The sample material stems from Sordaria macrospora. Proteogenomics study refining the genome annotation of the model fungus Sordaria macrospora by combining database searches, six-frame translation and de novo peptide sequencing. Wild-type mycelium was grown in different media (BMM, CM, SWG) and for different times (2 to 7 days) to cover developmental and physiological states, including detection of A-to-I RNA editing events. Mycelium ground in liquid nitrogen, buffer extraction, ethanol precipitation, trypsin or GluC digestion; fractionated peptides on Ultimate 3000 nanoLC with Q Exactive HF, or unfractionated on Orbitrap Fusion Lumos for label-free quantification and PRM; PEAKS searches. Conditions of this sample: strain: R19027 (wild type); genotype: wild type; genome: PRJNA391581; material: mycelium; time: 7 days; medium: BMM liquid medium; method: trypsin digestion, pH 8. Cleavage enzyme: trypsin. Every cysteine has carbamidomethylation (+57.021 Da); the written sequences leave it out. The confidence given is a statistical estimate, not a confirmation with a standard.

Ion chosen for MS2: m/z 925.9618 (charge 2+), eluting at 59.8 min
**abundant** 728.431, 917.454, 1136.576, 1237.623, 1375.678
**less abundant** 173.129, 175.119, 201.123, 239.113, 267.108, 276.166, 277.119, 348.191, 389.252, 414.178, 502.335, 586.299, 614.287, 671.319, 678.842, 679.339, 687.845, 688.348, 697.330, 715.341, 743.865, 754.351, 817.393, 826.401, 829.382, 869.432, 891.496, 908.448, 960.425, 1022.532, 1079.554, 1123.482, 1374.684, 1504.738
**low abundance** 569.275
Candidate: SLFEHTGGMYPELITR
P(correct): 0.99
Modifications: none
Formula: C83H127N21O25S
Mass error: +3.1 ppm
Cleavages seen: 13 of 15
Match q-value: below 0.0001
Measured neutral mass: 1849.909 Da
Order not shown by the fragments: S1-L2, P11-E12
Annotation:
m/z 173.129: a(2)
m/z 175.119: y(1)
m/z 201.123: b(2)
m/z 239.113: internal HT
m/z 267.108: internal EH
m/z 276.166: y(2)
m/z 277.119: internal FE
m/z 348.191: b(3)
m/z 389.252: y(3)
m/z 414.178: internal FEH
m/z 502.335: y(4)
m/z 586.299: a(5)
m/z 614.287: b(5)
m/z 678.842: y(12)-H2O^2+
m/z 687.845: y(12)^2+
m/z 697.330: b(6)-H2O
m/z 715.341: b(6)
m/z 728.431: y(6)
m/z 754.351: b(7)-H2O
m/z 817.393: y(14)-NH3^2+
m/z 829.382: b(8)
m/z 891.496: y(7)
m/z 917.454: parent-NH3^2+
m/z 960.425: b(9)
m/z 1022.532: y(8)
m/z 1079.554: y(9)
m/z 1123.482: b(10)
m/z 1136.576: y(10)
m/z 1237.623: y(11)
m/z 1374.684: y(12)